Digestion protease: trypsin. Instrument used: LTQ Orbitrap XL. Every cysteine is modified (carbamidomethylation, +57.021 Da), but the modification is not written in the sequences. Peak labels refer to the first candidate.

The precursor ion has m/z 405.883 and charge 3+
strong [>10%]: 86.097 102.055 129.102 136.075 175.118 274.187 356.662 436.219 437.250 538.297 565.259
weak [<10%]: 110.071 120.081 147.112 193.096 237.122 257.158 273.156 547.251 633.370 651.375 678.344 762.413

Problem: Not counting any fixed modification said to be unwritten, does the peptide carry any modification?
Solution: No.

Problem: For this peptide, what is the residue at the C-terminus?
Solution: The residue is arginine (R).

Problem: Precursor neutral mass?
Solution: 1214.627 Da, which is the difference m/z − 1.00728 multiplied by 3.

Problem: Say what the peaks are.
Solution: y1 +R 175.118 | y2 +V 274.187 | y3 +Y 437.250 | y4 +T 538.297 | y5 +L 651.375 | b3 +KSG 273.156 | b4 +Y 436.219 | b5 +E 565.259 | b6 +L 678.344 | y2-NH3 257.158 | y5-H2O 633.370 | y6-H2O 762.413 | b5-H2O 547.251 | L/I immonium 86.097 | E immonium 102.055 | Y immonium 136.075

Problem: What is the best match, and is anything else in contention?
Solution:
* KSGYELTYVR: very high, 99%

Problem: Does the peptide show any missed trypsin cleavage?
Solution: Count: 1. Location: after K1.

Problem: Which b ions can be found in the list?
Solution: b3, b4, b5 and b6.

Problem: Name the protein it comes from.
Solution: Cysteine--tRNA ligase (cysS, Q88IU4), residues 56 to 65.